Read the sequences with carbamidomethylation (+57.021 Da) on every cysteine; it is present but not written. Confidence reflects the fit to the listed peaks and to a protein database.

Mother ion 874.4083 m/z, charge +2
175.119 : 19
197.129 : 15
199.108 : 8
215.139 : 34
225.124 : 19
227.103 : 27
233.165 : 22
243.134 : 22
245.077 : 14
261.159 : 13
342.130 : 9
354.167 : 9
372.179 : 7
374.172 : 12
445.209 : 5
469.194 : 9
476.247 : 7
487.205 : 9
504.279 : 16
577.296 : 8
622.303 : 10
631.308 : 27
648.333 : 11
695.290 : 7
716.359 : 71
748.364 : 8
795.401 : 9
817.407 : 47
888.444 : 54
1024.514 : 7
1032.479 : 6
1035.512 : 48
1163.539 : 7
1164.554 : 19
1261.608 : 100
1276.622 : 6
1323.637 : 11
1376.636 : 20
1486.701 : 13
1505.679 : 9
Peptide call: ELEDPEFATPDTLDR 99%
Theoretical neutral mass: 1746.7948 Da
Mass error: +4.1 ppm
Intensity explained: 81%
Bonds covered: 10 of 14
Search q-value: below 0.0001
Organism: Cricetulus griseus
Order not fixed by the main ion series: E1-L2, P10-D11, T12-D14
Interpreted peaks: 175.119 y1, 504.279 y4, 716.359 y6, 817.407 y7, 888.444 y8, 1035.512 y9, 1164.554 y10, 1261.608 y11, 631.308 y11²⁺, 1376.636 y12, 1505.679 y13, 243.134 b2, 372.179 b3, 487.205 b4, 622.303 y11-H2O²⁺, 225.124 b2-H2O, 354.167 b3-H2O, 469.194 b4-H2O, 695.290 b6-H2O, 215.139 a2, 199.108 TP internal, 227.103 PE internal, 245.077 ED internal, 342.130 EDP internal, 374.172 PEF internal, 445.209 PEFA internal

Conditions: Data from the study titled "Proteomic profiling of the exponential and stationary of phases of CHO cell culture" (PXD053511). Sample source (organism): Cricetulus griseus. Conditions of this sample: strain: CHO-K1GS (non-antibody producing); material: cell pellet; medium: CD FortiCHO with 4 mM L-glutamine; treatment: cycloheximide before harvest; dose: 100 µg/ml for 5 min; time: 96 h (exponential phase). Peptides were produced with trypsin as the protease. Instrument = Orbitrap Eclipse; fragmentation = HCD.